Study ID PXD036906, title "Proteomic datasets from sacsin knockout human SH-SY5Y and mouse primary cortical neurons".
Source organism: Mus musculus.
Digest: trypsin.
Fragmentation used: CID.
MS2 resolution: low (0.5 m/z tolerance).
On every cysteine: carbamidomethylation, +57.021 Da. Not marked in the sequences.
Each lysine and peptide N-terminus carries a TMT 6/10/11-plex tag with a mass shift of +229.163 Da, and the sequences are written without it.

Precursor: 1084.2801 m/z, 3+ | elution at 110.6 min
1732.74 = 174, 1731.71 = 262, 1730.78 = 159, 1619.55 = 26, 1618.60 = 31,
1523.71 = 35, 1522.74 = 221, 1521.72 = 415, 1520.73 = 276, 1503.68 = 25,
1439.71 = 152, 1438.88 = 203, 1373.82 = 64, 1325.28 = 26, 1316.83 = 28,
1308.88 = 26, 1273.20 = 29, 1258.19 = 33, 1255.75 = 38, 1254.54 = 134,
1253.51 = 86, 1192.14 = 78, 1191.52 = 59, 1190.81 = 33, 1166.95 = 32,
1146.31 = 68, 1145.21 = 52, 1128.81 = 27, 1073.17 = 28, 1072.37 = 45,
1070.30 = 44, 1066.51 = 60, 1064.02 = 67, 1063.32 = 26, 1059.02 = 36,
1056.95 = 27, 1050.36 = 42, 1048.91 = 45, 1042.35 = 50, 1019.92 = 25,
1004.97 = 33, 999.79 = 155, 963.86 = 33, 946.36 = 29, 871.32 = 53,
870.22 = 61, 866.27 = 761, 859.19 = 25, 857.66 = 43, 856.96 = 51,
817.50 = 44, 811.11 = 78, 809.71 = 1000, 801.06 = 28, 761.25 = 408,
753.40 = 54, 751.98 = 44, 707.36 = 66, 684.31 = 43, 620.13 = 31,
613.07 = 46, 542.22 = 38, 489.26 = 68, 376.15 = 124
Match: NVVAATSGLNSFNLIPAVGLNVYSMLK (confidence 99%)
Chemical formula: C142[13C]8H246N34[15N]2O41S
Bond coverage: 9 of 26
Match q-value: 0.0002
Protein: Large ribosomal subunit protein uL4m (Mrpl4, Q9DCU6)
Organism: Mus musculus
Neutral mass: 3249.818 Da
Order not shown by the fragments: N1-A5, T6-L9, N10-L14, P16-V18, G19-Y23
Assigned peaks:
b14(2+): 809.71
b15(2+): 866.27
y12(2+): 761.25
y12: 1520.73
b15: 1730.78
b18(2+): 999.79
y1: 376.15
y9: 1253.51
y2: 489.26
y4: 707.36
y7-NH3: 1066.51
b15-H2O(2+): 856.96
b9: 1042.35
y13(2+): 817.50
b5: 684.31
y3: 620.13
y12-NH3: 1503.68